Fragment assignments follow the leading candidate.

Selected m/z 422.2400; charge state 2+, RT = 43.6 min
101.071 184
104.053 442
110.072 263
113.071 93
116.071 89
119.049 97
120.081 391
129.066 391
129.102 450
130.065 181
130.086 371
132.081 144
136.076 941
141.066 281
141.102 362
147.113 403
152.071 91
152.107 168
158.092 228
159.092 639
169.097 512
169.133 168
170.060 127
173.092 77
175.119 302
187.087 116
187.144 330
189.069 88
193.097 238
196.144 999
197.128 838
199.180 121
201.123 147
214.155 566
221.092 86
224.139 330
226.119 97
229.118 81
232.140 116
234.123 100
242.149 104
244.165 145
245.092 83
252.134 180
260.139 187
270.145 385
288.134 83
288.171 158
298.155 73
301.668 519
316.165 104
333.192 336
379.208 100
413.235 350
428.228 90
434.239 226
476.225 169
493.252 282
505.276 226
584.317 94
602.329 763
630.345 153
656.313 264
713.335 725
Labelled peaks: y1 147.11 | y2 333.19 | y3 434.24 | y4 505.28 | y5 602.33 | y5++ 301.67 | b2 242.15 | y1-H2O 129.10 | y1-NH3 130.09 | y2-NH3 316.17 | y5-H2O 584.32 | b2-H2O 224.14 | a1 101.07 | a2 214.16 | precursor-H2O++ 413.24 | internal PAT-H2O 252.13 | internal PAT 270.15 | W immonium 159.09
Interpretation: QLPATWK
How sure: 99%
Molecular formula: C40H62N10O10
Calculated mass: 842.4650 Da
Mass error: +0.5 ppm
Bond coverage: 5 of 6
Source protein: Small ribosomal subunit protein uS15 (bma-rps-13, A0A0J9XQX2)
Position in protein: 134-140

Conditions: Organism of origin: Brugia malayi. Sample conditions: material: microfilariae; time: microfilariae; treatment: PNGase F deglycosylation in 18O water; extract: total tryptic peptides (no enrichment). The peptides result from digestion with trypsin. Mass spectrometer: Q Exactive. Fragmentation method: HCD.